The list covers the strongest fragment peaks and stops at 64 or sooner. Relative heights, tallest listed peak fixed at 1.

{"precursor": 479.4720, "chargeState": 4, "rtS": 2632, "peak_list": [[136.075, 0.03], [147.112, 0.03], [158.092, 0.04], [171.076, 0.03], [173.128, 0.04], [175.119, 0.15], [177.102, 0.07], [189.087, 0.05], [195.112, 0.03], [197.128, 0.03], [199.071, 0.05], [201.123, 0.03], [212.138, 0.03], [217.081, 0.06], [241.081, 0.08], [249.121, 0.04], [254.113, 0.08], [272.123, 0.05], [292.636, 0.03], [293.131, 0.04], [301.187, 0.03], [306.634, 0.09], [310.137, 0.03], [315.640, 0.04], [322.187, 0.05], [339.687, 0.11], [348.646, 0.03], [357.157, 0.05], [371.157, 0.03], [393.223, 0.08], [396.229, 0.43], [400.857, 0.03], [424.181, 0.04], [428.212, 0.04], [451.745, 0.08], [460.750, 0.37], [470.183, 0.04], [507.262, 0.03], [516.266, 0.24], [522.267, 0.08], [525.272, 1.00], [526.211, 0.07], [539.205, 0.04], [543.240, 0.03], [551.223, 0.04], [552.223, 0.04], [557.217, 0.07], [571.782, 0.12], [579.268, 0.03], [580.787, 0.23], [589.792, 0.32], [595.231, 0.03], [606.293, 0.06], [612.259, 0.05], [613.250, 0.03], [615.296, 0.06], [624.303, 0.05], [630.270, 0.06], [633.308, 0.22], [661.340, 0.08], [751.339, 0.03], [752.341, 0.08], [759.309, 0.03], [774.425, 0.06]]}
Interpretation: [+43.0058]-M[+15.9949]KDTDSEEEIREAFR
Est. probability: 90%
Backbone bonds with an ion: 10 of 14
Peaks accounted for:
y8²⁺: 525.272
y6²⁺: 396.229
y7²⁺: 460.750
y9²⁺: 589.792
y8-H2O²⁺: 516.266
y9-H2O²⁺: 580.787
y10²⁺: 633.308
y1: 175.119
y5²⁺: 339.687
y4: 522.267
y3: 393.223
y5-NH3: 661.340
y7-H2O²⁺: 451.745
int. DT: 217.081
y6-NH3: 774.425
int. DT-CO: 189.087
int. DT-H2O: 199.071
y10-H2O²⁺: 624.303
y2: 322.187
y1-NH3: 158.092

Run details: Biological source: Homo sapiens. Experimental condition: material: lung tissue; clinical group: adjacent non-malignant lung tissue; method: nanoLC-MS/MS, Q Exactive Plus, data-dependent, label-free. enzyme=trypsin. Method used for fragmentation: HCD.